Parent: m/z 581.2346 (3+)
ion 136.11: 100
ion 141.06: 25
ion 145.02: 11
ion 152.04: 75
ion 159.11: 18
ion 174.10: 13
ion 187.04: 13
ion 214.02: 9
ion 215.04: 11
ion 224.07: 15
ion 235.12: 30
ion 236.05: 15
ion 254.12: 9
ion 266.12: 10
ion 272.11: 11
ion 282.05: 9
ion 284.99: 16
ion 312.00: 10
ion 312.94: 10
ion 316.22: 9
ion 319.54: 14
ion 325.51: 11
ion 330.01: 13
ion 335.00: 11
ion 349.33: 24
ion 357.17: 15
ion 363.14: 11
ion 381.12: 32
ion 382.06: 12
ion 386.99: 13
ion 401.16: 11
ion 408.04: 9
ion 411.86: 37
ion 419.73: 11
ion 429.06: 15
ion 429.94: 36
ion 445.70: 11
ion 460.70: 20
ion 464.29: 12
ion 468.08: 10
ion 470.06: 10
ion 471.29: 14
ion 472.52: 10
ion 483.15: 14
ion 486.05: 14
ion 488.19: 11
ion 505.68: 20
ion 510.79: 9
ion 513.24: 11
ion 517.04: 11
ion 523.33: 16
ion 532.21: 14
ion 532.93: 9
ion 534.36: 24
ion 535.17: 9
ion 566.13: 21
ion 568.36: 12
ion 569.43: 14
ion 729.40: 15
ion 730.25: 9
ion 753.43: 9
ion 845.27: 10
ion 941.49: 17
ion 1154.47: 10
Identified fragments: {"136.11": "Y immonium", "159.11": "a2", "187.04": "b2", "266.12": "y2-H2O", "363.14": "y3-H2O", "381.12": "y3", "471.29": "y8²⁺", "534.36": "y10-H3PO4²⁺", "566.13": "y5", "568.36": "b12-H3PO4²⁺", "729.40": "y6", "730.25": "y6 13C", "941.49": "y8", "1154.47": "y11-H3PO4"}
Candidates:
1. ADMTASGS[Phospho]PDYGQPHK (98%)
Elemental formula: C69H105N20O29PS
Error: +0.3 ppm
Share of listed intensity explained: 29%
Cleavages seen: 5 of 15
Protein: Friend leukemia integration 1 transcription factor (Fli1, P26323)
Taxon: Mus musculus
Measured neutral mass: 1740.682 Da

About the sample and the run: Material from Mus musculus was analysed. Conditions of this sample: material: endothelial cells; extract: phosphopeptide enrichment, TiO2. Instrument used: Orbitrap Fusion Lumos. Low-resolution MS/MS; allow 0.5 m/z on fragment masses.